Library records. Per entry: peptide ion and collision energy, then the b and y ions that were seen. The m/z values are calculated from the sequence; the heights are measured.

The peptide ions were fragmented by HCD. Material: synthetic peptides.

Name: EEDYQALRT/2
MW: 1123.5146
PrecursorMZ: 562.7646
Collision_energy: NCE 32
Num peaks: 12
120.066 4 y1
259.092 8 b2
276.167 28 y2
374.119 7 b3
376.208 1 y6^2
389.251 30 y3
460.288 100 y4
588.346 81 y5
751.410 40 y6
866.437 64 y7
995.479 5 y8
1005.464 2 b8

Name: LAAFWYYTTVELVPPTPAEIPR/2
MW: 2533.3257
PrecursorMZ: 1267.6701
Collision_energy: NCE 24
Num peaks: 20
272.172 3 y2
589.313 1 b5
682.388 3 y6
752.377 3 b6
880.489 2 y8
915.440 3 b7
977.541 100 y9
1016.488 2 b8
1076.610 9 y10
1117.535 1 b9
1189.694 5 y11
1216.604 2 b10
1318.737 9 y12
1345.646 5 b11
1417.805 3 y13
1458.730 3 b12
1518.853 2 y14
1557.799 2 b13
1619.900 3 y15
1782.964 3 y16

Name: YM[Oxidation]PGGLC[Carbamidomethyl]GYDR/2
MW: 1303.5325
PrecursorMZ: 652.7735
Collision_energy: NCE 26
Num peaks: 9
175.119 1 y1
311.106 29 b2
497.724 53 y9^2
510.231 1 y4
571.242 4 y10^2
670.261 3 y5
840.367 3 y7
897.388 3 y8
994.441 100 y9

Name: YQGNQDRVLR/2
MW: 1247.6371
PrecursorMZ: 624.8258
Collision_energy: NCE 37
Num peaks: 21
175.119 100 y1
288.203 16 y2
292.129 38 b2
329.703 2 y5^2
349.151 9 b3
387.271 29 y3
393.733 5 y6^2
431.694 2 b7^2
450.754 4 y7^2
463.194 3 b4
479.265 17 y8^2
481.228 2 b8^2
543.294 19 y9^2
543.373 25 y4
591.252 2 b5
658.399 2 y5
706.279 6 b6
862.380 11 b7
957.522 6 y8
961.449 7 b8
1074.533 17 b9

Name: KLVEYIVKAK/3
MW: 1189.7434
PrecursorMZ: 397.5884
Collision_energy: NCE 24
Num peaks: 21
147.113 4 y1
218.150 12 y2
223.160 10 y4^2
242.186 2 b2
279.702 8 y5^2
341.255 5 b3
346.245 25 y3
361.234 10 y6^2
425.755 4 y7^2
445.313 100 y4
470.297 25 b4
475.289 25 y8^2
522.826 3 b9^2
531.832 40 y9^2
558.397 26 y5
633.361 62 b5
721.461 17 y6
746.445 12 b6
845.513 3 b7
850.503 17 y7
949.572 2 y8

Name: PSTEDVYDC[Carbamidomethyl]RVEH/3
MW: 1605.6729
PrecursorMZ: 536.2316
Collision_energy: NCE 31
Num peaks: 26
156.077 100 y1
185.092 16 b2
285.119 7 y2
286.140 2 b3
350.663 39 y5^2
384.188 2 y3
408.177 3 y6^2
415.182 2 b4
489.709 10 y7^2
530.209 12 b5
539.243 12 y8^2
540.289 3 y4
596.756 12 y9^2
612.253 3 b10^2
629.278 3 b6
661.278 15 y10^2
661.788 11 b11^2
700.320 14 y5
711.801 27 y11^2
755.317 40 y12^2
815.346 16 y6
907.368 2 b8
978.410 22 y7
1077.478 5 y8
1192.505 5 y9
1321.548 2 y10